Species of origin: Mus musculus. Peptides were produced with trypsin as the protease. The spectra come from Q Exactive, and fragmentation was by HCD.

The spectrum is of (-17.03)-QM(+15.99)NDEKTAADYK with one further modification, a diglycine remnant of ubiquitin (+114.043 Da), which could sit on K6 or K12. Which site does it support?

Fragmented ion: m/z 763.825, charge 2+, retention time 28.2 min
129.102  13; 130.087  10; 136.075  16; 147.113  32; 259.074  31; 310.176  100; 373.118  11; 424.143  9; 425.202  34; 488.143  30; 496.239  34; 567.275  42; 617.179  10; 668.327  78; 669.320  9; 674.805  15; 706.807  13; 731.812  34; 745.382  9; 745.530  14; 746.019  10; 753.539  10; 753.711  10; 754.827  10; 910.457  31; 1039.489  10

The peptide is (-17.03)-QM(+15.99)NDEK(+114.04)TAADYK; the site is K6. Compatible with y2 at 310.176, y5 at 567.275 and y6 at 668.327: K6. Not compatible: K12.

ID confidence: high, 99%
Peak assignments:
- 129.102: y1-18
- 130.087: y1-17
- 136.075: Y immonium
- 147.113: y1
- 259.074: b2
- 310.176: y2
- 373.118: b3
- 424.143: b4-64
- 425.202: y3
- 488.143: b4
- 496.239: y4
- 567.275: y5
- 617.179: b5
- 668.327: y6
- 754.827: precursor-18^2
- 910.457: y7
- 1039.489: y8